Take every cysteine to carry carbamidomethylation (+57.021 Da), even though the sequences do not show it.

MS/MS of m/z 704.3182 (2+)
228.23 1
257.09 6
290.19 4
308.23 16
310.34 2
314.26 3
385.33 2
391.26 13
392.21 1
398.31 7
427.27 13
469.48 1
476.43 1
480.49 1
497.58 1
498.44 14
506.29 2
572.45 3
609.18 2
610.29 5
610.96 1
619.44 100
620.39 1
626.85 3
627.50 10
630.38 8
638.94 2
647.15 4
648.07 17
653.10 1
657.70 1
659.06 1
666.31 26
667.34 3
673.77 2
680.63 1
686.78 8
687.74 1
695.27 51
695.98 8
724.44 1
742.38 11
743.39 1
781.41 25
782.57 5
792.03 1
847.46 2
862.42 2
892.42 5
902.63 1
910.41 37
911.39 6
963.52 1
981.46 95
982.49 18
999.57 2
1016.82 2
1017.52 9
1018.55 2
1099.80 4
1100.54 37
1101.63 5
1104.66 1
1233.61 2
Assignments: none
ID: no peptide assigned
Precursor neutral mass: 1406.622 Da

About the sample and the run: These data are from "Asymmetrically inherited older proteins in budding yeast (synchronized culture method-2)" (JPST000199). Sample from Saccharomyces cerevisiae. Experimental condition: run type: fraction series; material: daughter cells; time: one synchronized cell cycle from virgin G1 cells; fraction: 3. Peptides were produced with trypsin as the protease. The mass spectrometer was LTQ Orbitrap. MS2 resolution: low (0.5 m/z tolerance).